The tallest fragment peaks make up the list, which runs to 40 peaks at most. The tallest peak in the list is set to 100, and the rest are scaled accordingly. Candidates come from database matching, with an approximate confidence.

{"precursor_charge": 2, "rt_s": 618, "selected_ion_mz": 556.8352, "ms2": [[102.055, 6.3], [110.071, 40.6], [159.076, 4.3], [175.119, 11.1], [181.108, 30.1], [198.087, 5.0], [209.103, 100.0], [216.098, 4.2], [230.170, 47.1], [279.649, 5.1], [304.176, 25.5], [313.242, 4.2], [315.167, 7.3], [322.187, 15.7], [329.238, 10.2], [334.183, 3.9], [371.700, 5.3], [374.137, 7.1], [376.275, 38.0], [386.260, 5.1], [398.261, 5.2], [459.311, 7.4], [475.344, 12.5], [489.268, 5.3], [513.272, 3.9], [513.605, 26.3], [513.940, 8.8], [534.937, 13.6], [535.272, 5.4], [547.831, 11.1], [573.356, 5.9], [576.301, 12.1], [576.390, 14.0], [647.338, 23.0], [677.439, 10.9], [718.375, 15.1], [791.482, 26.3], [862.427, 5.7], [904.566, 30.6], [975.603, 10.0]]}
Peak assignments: 376.28 y1+, 475.34 y2+, 576.39 y3+, 677.44 y4+, 791.48 y5+, 904.57 y6+, 975.60 y7+, 209.10 b2+, 322.19 b3+, 304.18 b3-H2O+, 181.11 a2+, 547.83 p-H2O++, 198.09 internal NT-H2O, 216.10 internal NT, 110.07 Imm-H, 230.17 tag ion
Plausible peptides:
- HAINTTVK[TMT6plex] - confident, 99%
Modified residues: a TMT 6/10/11-plex tag on K8
Calculated mass: 1111.6552 Da
Cleavages seen: 7 of 7
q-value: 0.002
Stretches of unproven order: none

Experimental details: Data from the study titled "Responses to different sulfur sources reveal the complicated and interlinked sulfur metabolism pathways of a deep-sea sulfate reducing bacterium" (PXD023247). This one is from Oceanidesulfovibrio marinus. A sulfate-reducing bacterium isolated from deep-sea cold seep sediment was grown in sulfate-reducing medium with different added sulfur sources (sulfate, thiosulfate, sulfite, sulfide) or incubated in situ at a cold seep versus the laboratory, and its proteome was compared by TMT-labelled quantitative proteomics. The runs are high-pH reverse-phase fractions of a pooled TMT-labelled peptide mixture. Sample conditions: run type: fraction series; strain: CS1; material: cells. Protease for the digest: trypsin. MS2 spectra: HCD, acquired on Q Exactive Plus.